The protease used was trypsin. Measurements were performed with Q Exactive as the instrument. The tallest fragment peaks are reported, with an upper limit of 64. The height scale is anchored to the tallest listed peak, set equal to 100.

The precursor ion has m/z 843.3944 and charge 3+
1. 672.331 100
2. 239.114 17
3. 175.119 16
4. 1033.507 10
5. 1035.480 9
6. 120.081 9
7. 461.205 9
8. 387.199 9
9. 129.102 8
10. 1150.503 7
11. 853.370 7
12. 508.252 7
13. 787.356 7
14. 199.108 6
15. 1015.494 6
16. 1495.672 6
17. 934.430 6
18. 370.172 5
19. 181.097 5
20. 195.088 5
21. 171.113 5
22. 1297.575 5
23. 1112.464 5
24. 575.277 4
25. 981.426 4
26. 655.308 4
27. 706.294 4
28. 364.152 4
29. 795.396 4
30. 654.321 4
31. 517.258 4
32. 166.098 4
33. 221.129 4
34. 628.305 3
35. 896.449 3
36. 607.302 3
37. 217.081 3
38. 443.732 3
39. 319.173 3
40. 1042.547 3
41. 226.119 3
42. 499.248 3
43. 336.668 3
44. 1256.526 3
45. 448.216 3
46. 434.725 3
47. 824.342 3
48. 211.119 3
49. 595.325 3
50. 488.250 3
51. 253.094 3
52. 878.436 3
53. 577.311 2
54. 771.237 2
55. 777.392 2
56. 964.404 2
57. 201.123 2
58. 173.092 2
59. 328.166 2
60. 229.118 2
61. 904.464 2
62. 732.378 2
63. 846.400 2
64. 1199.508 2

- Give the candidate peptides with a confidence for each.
  HTLKDHTAEPTFDTFDPSTPDR
Assignment confidence: near certain, 99%
Competing matches: none found

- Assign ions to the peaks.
    175.119 y1
  387.199 y3
  488.250 y4
  575.277 y5
  672.331 y6
  336.668 y6++
  787.356 y7
  934.430 y8
  1035.480 y9
  1150.503 y10
  1297.575 y11
  1495.672 y13
  239.114 b2
  595.325 b5
  732.378 b6
  904.464 b8
  1033.507 b9
  517.258 b9++
  370.172 y3-NH3
  654.321 y6-H2O
  655.308 y6-NH3
  577.311 b5-H2O
  443.732 b8-H2O++
  1015.494 b9-H2O
  508.252 b9-H2O++
  607.302 b11-H2O++
  211.119 a2
  171.113 internal-PT-CO
  173.092 internal-TA
  181.097 internal-PT-H2O
  199.108 internal-PT
  217.081 internal-DT
  253.094 internal-DH
  364.152 internal-TFD
  461.205 internal-PTFD
  120.081 imm(F)

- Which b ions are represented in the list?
  b2, b5, b6, b8 and b9.

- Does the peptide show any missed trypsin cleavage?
  Yes, 1; the enzyme did not cut after K4.

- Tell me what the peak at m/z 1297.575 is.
  That peak, m/z 1297.575, is y11: the last 11 residues (FDTFDPSTPDR), charge 1+.